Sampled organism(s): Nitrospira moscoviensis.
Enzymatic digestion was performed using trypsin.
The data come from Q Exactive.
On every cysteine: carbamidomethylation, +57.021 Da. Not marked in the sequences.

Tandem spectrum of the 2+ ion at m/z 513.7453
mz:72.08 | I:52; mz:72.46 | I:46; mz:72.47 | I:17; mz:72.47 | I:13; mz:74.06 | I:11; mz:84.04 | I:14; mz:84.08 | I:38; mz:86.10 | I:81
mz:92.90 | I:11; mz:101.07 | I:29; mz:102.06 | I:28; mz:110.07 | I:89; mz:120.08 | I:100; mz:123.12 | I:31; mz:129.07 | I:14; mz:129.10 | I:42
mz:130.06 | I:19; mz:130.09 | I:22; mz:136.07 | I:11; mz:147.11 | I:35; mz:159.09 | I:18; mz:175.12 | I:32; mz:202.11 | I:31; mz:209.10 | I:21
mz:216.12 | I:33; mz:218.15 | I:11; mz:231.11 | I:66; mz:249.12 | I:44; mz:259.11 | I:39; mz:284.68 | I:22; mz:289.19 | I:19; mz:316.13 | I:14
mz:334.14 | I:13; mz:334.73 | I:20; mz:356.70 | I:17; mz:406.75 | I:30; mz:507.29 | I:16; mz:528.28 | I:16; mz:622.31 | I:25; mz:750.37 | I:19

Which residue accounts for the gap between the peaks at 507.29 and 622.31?
The gap equals 115.02 and corresponds to aspartate (D), which has a residue mass of 115.03.

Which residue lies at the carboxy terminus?
That is lysine (K).

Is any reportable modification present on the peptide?
Modifications to report: none.

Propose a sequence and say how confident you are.
EFGADAFAAK (very high)

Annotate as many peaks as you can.
147.11 = y1 +K | 218.15 = y2 +A | 289.19 = y3 +A | 507.29 = y5 +AF | 622.31 = y6 +D | 750.37 = y8 +GA | 334.14 = b3 +EFG | 129.10 = y1-H2O | 130.09 = y1-NH3 | 259.11 = b2-H2O | 316.13 = b3-H2O | 102.06 = a1 | 249.12 = a2 | 84.04 = E-H2O immonium | 84.08 = K-NH3 immonium | 120.08 = F immonium

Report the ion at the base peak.
m/z 120.08: F immonium, the immonium ion of phenylalanine.